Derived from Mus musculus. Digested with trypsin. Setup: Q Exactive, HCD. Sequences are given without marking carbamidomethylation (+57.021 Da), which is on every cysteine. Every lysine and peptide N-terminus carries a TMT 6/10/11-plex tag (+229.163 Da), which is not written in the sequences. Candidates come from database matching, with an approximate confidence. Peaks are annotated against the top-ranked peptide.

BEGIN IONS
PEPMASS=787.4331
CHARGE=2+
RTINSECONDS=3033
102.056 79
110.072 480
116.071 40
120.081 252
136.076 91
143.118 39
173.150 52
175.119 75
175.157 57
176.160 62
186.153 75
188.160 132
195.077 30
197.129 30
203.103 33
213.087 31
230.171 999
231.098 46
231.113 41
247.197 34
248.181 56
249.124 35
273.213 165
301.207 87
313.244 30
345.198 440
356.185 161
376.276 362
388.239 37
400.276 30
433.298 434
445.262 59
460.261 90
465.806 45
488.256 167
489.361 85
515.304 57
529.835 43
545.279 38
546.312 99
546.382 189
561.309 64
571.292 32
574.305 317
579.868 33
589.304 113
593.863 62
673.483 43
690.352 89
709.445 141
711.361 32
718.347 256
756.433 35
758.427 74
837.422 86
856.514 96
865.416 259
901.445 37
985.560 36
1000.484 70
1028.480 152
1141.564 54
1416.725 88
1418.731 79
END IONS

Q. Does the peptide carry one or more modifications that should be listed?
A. Yes; methylation on E2.

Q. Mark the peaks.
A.
ion	m/z
imm(E)	102.056
imm(F)	120.081
imm(Y)	136.076
int TE-CO	203.103
int TE-H2O	213.087
whole tag	230.171
int TE	231.098
b1	345.198
y1	376.276
y2	433.298
a2	460.261
b2	488.256
y3	546.382
a3	561.309
b3-H2O	571.292
b3	589.304
a4	690.352
y4	709.445
b4	718.347
a5	837.422
y5	856.514
b5	865.416
y6	985.560
a6	1000.484
b6	1028.480
b7	1141.564

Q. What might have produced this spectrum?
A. DE(me)TEFYLGK
Confidence in the match: very likely

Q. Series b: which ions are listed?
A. b1, b2, b3, b4, b5, b6 and b7.

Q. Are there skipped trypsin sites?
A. There are none.